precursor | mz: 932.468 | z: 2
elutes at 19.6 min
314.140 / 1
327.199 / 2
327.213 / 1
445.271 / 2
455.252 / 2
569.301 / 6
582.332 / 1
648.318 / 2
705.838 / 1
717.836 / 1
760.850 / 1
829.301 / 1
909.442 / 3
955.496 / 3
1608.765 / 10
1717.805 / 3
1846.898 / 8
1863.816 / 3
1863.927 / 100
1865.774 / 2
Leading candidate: (cam)-VVAQNPNEPEFHQAVK [uncertain, 40%]; or none of these [uncertain, 60%]
Measured neutral mass: 1862.921 Da
Fragment ions:
1863.927,prec
1608.765,y14
569.301,b5
1717.805,b15
909.442,b8
955.496,y8
648.318,y11++
327.199,b3
445.271,y4
455.252,b4
582.332,y5
760.850,y13-NH3++

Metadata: The proteins underwent trypsin digestion.